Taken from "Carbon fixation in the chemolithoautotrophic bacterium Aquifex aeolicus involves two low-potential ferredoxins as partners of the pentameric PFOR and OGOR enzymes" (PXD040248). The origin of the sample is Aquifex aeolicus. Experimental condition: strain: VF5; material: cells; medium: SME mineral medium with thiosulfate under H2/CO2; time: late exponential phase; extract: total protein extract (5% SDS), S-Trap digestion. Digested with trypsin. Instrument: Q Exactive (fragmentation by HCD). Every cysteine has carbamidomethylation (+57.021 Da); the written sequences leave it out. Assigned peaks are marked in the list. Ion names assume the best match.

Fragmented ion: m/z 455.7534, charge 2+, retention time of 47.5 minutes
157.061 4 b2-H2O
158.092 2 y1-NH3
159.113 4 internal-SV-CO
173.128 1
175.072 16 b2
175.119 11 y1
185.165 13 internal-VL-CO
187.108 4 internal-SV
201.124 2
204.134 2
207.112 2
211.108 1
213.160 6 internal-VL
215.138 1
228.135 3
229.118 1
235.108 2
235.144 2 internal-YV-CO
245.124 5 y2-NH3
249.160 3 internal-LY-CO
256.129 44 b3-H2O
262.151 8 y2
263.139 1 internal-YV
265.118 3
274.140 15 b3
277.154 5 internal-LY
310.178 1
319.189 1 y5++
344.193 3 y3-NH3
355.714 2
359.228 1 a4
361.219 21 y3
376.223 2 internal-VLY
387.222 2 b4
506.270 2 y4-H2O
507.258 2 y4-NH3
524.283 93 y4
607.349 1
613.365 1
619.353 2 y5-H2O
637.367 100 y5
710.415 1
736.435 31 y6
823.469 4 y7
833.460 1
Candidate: SSVLYVSR
Estimated probability: 99%
Calculated monoisotopic mass: 909.4920 Da; Error: +0.3 ppm; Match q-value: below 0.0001; Protein: Histidinol dehydrogenase (hisD, O66976); Precursor neutral mass: 909.492 Da